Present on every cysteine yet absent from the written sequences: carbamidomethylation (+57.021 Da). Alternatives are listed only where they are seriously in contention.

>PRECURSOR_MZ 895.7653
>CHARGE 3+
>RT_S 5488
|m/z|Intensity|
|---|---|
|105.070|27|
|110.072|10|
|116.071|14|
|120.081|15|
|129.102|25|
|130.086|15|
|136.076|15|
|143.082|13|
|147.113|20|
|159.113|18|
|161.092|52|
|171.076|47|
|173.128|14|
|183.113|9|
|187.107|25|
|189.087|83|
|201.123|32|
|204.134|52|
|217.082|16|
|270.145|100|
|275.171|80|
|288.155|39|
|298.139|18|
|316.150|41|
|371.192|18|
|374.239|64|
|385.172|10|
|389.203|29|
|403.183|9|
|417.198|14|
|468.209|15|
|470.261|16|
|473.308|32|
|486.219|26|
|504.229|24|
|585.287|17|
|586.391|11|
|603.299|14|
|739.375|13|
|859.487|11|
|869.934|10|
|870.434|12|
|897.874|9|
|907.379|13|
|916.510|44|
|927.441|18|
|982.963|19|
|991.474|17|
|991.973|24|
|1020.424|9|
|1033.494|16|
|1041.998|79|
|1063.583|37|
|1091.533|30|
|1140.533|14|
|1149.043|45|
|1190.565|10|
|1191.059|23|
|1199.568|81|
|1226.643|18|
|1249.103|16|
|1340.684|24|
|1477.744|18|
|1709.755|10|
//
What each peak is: 147.113: y1 | 204.134: y2 | 275.171: y3 | 374.239: y4 | 473.308: y5 | 586.391: y6 | 859.487: y9 | 916.510: y10 | 1063.583: y11 | 1226.643: y12 | 1340.684: y13 | 1477.744: y14 | 739.375: y14++ | 869.934: y16++ | 927.441: y17++ | 991.474: y18++ | 1041.998: y19++ | 1091.533: y20++ | 1149.043: y21++ | 1199.568: y22++ | 1249.103: y23++ | 189.087: b2 | 288.155: b3 | 389.203: b4 | 504.229: b5 | 603.299: b6 | 129.102: y1-H2O | 130.086: y1-NH3 | 187.107: y2-NH3 | 982.963: y18-NH3++ | 1140.533: y21-NH3++ | 1190.565: y22-H2O++ | 1191.059: y22-NH3++ | 171.076: b2-H2O | 270.145: b3-H2O | 371.192: b4-H2O | 486.219: b5-H2O | 585.287: b6-H2O | 161.092: a2 | 173.128: internal-VT-CO | 183.113: internal-VT-H2O | 201.123: internal-VT | 217.082: internal-TD | 298.139: internal-VTD-H2O | 316.150: internal-VTD | 403.183: internal-SVTD | 417.198: internal-TDVT | 110.072: H immonium | 120.081: F immonium | 136.076: Y immonium | 870.434: y16++ iso1 | 991.973: y18++ iso1
Candidates, best first: {"TSVTDVTQN(deam)NFHNYFGGSEIVVAGK": "70%", "TSVTDVTQNN(deam)FHNYFGGSEIVVAGK": "20%"}
The peaks do not settle the modification site.
Protein match: Inter-alpha-trypsin inhibitor heavy chain H2 (ITIH2, P19823) | Species: Homo sapiens | Measured neutral mass: 2684.274 Da

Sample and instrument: Sampled organism(s): Homo sapiens. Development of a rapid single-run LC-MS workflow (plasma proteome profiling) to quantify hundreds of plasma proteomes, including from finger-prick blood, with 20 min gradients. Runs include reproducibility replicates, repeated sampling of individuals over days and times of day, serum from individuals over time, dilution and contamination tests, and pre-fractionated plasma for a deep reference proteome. Conditions of this sample: extract: depleted plasma, basic reversed-phase peptide fraction; fraction: 2. Tandem mass spectra were obtained by HCD.